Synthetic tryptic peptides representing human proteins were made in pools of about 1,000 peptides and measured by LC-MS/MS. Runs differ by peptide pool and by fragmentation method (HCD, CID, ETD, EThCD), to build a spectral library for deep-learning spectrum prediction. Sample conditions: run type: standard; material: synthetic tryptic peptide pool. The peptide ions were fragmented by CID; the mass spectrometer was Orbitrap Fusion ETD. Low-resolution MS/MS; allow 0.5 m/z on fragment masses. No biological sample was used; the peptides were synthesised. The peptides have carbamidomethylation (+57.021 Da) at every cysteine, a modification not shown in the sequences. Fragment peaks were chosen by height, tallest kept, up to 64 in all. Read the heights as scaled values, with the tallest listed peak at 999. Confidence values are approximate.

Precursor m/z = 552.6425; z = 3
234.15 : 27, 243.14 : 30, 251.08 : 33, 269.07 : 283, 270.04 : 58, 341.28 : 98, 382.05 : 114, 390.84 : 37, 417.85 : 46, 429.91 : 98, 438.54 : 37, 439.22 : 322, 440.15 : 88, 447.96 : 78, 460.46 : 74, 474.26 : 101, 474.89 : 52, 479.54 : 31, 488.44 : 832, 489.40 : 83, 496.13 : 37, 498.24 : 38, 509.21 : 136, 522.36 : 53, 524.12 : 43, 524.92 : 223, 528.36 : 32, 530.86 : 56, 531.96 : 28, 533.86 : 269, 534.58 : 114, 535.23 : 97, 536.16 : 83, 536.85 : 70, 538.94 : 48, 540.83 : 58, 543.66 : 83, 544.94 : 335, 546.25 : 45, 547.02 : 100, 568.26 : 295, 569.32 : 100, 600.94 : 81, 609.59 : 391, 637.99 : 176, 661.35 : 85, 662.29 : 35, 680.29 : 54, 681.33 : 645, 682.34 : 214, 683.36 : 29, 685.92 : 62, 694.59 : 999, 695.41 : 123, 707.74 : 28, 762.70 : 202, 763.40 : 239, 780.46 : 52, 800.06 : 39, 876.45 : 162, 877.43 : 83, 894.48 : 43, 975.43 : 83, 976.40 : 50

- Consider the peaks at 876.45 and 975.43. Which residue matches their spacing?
  Measured gap 98.98 versus residue mass 99.07: a match to valine (V).

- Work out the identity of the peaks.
  694.59 is b12^2, 488.44 is b8^2, 681.33 is y6, 609.59 is b10^2, 544.94 is b9^2, 439.22 is y4, 568.26 is y5, 269.07 is y2, 763.40 is b13^2, 682.34 is y6 13C, 637.99 is b11^2, 876.45 is b7, 509.21 is b13^3, 569.32 is y5 13C, 429.91 is b7-H2O^2, 341.28 is y6^2, 440.15 is y4 13C, 661.35 is b5, 975.43 is b8, 877.43 is b7 13C, 447.96 is y8^2, 780.46 is y7, 976.40 is b8 13C, 894.48 is y8, 498.24 is y9^2, 390.84 is y7^2, 662.29 is b5 13C, 251.08 is y2-H2O

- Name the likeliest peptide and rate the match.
  RIYDITNVLEGIHL 99%

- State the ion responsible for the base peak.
  m/z 694.59, ion b12^2, the first 12 residues (RIYDITNVLEGI), charge 2+.